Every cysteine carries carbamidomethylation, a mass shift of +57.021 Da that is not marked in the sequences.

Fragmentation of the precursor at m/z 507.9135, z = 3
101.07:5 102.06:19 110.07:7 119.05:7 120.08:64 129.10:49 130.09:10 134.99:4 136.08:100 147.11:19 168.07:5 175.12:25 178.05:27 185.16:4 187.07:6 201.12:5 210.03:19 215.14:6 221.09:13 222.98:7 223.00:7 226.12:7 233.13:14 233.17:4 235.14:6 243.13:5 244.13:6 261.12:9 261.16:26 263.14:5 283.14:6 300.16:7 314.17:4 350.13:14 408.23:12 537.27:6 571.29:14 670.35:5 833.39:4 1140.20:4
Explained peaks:
y1 147.11
y2 261.16
y3 408.23
y4 571.29
y5 670.35
b2 221.09
b3 350.13
y1-H2O 129.10
y1-NH3 130.09
y2-NH3 244.13
internal GE 187.07
internal EL-CO 215.14
internal PY-CO 233.13
internal YV-CO 235.14
internal EL 243.13
internal PY 261.12
internal YV 263.14
internal GEL 300.16
immonium E 102.06
immonium F 120.08
immonium Y 136.08
Ranked matches:
* YGELEPYVYFNK | secure
Modified residues: none
Monoisotopic mass: 1520.7187 Da
Share of listed intensity explained: 72%
Source protein: Sideroflexin-2 (SFXN2, Q96NB2)
Precursor neutral mass: 1520.719 Da

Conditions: The sample derives from Homo sapiens. Sample conditions: material: colon tissue; method: LC-MS/MS, Q Exactive HF. Proteolysis was carried out with trypsin. Dissociation method: HCD.